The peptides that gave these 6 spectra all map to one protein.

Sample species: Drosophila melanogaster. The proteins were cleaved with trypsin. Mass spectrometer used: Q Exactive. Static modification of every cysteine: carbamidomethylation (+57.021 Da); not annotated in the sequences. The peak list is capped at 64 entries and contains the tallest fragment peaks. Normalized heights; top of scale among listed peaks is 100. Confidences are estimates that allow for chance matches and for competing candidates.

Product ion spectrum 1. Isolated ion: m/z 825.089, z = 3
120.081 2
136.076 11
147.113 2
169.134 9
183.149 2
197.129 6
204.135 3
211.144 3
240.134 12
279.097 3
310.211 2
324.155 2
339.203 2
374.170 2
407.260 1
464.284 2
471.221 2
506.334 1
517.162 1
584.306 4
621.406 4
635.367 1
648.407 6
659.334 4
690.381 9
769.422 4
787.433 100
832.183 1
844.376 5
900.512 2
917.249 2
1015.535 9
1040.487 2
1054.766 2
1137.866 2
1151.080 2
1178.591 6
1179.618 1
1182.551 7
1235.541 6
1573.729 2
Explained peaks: 147.113 (y1+ +K), 204.135 (y2+ +G), 464.284 (y4+ +FI), 690.381 (y6+ +PE), 787.433 (y7+ +P), 900.512 (y8+ +I), 1015.535 (y9+ +D), 1178.591 (y10+ +Y), 240.134 (b3+ +AAP), 339.203 (b4+ +V), 648.407 (b7+ +PLV), 1182.551 (b11+), 1573.729 (b14+ +LYD), 769.422 (y7-H2O+), 169.134 (internal-PV-CO), 183.149 (internal-PL-CO), 197.129 (internal-PV), 211.144 (internal-PL), 279.097 (internal-YD), 310.211 (internal-VPL), 324.155 (internal-PPE), 374.170 (internal-PEF), 471.221 (internal-PPEF), 506.334 (internal-PVPLV), 584.306 (internal-PPEFI), 120.081 (Imm-F), 136.076 (Imm-Y)
Top hit: AAPVPLVEEM[+15.9949]ELYDIPPEFIGK
Assignment confidence: 0.99

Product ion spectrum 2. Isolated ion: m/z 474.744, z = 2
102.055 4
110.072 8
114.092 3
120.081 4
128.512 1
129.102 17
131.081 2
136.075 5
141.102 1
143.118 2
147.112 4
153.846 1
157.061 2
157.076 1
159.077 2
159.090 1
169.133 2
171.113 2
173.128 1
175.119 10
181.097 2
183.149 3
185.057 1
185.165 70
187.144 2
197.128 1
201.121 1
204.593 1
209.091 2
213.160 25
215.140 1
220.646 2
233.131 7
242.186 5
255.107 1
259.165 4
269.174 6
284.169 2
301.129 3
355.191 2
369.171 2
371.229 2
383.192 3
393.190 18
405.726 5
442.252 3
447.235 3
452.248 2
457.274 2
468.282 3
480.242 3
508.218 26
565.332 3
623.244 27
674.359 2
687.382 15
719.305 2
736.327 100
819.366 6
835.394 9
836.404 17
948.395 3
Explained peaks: 175.119 (y1+ +R), 393.190 (y3+ +SM), 508.218 (y4+ +D), 623.244 (y5+ +D), 736.327 (y6+ +I), 835.394 (y7+ +V), 213.160 (b2+ +IV), 719.305 (y6-NH3+), 185.165 (a2+)
Top hit: IVIDDSMR
Assignment confidence: 0.99

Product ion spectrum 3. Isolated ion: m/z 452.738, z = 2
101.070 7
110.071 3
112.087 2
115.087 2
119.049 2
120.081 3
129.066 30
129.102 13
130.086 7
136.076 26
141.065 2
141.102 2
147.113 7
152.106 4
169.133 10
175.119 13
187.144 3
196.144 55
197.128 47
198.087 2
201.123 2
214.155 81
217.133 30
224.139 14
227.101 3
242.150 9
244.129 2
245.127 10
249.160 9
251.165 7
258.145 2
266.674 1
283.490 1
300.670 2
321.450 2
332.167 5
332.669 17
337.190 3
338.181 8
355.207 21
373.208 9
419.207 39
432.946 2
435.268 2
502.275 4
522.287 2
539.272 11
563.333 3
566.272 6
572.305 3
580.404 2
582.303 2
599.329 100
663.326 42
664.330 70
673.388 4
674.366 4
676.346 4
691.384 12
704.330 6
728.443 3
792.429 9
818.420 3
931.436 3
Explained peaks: 175.119 (y1+ +R), 419.207 (y3+ +PM[+15.9949]), 566.272 (y4+ +F), 663.326 (y5+ +P), 332.167 (y5++), 242.150 (b2+ +QI), 355.207 (y3-CH4SO+), 502.275 (y4-CH4SO+), 599.329 (y5-CH4SO+), 224.139 (b2-H2O+), 101.070 (a1+), 214.155 (a2+), 112.087 (Imm-R-NH3), 120.081 (Imm-F)
Top hit: QIPFPM[+15.9949]R
Assignment confidence: 0.95

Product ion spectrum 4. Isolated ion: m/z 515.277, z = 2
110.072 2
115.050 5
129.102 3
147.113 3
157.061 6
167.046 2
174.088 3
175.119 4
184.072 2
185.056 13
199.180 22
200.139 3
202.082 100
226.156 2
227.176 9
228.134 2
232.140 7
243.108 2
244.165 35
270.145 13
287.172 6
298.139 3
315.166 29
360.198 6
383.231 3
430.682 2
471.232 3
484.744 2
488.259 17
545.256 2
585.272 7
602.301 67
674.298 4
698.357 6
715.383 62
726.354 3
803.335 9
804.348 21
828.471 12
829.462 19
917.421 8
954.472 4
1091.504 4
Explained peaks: 175.119 (y1+ +R), 232.140 (y2+ +G), 360.198 (y3+ +Q), 488.259 (y4+ +Q), 602.301 (y5+ +N), 715.383 (y6+ +L), 828.471 (y7+ +I), 202.082 (b2+ +SN), 315.166 (b3+ +I), 471.232 (y4-NH3+), 585.272 (y5-NH3+), 698.357 (y6-NH3+), 184.072 (b2-H2O+), 185.056 (b2-NH3+), 298.139 (b3-NH3+), 174.088 (a2+), 287.172 (a3+), 199.180 (internal-IL-CO), 200.139 (internal-NI-CO), 227.176 (internal-IL), 228.134 (internal-NI), 243.108 (internal-NQ)
Top hit: SNILNQQGR
Assignment confidence: 0.99

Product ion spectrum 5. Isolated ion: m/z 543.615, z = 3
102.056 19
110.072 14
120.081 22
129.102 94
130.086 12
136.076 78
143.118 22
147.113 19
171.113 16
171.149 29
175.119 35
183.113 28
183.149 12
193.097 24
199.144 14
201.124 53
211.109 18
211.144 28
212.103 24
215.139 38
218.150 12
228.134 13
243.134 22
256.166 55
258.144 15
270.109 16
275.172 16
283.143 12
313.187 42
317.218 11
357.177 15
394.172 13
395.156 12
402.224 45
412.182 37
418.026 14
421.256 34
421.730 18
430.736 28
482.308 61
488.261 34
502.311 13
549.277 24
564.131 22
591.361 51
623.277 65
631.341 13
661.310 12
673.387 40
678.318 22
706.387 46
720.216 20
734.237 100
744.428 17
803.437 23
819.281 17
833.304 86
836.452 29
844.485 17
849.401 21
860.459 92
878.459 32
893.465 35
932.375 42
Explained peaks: 147.113 (y1+ +K), 218.150 (y2+ +A), 317.218 (y3+ +V), 673.387 (y6+ +ELN), 836.452 (y7+ +Y), 893.465 (y8+ +G), 212.103 (b2+ +NP), 412.182 (b4+ +EA), 623.277 (b6+ +PN), 129.102 (y1-H2O+), 130.086 (y1-NH3+), 201.124 (y2-NH3+), 394.172 (b4-H2O+), 395.156 (b4-NH3+), 357.177 (internal-ELN), 102.056 (Imm-E), 136.076 (Imm-Y)
Top hit: NPEAPNIGYELNVAK
Assignment confidence: 0.99

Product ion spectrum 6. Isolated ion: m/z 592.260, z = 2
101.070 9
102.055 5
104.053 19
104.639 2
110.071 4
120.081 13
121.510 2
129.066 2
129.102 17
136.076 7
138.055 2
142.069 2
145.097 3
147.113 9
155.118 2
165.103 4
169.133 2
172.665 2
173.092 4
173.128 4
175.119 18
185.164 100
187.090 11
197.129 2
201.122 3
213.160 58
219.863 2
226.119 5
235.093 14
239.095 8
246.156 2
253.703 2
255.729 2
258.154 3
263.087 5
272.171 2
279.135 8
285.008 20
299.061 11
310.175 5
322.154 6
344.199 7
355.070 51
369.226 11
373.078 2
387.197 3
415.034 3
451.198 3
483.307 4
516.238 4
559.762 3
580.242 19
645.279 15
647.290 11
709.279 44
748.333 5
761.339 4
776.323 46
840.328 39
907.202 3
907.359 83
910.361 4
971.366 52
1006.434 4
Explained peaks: 175.119 (y1+ +R), 322.154 (y2+ +M[+15.9949]), 451.198 (y3+ +E), 580.242 (y4+ +E), 709.279 (y5+ +E), 840.328 (y6+ +M), 971.366 (y7+ +M), 213.160 (b2+ +LV), 344.199 (b3+ +M), 258.154 (y2-CH4SO+), 387.197 (y3-CH4SO+), 516.238 (y4-CH4SO+), 645.279 (y5-CH4SO+), 776.323 (y6-CH4SO+), 907.359 (y7-CH4SO+), 1006.434 (y8-CH4SO+), 185.164 (a2+), 235.093 (internal-MM-CO), 263.087 (internal-MM), 102.055 (Imm-E), 104.053 (Imm-M)
Top hit: LVMMEEEM[+15.9949]R
Assignment confidence: 0.99

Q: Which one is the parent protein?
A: GH13165p (Rsph4a, Q9W1D3).

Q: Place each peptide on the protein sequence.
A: NPEAPNIGYELNVAK (74-88), IVIDDSMR (194-201), LVMMEEEMR (277-285), QIPFPMR (288-294), AAPVPLVEEMELYDIPPEFIGK (332-353), SNILNQQGR (503-511).

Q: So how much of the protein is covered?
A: 70 of its 708 residues (10%).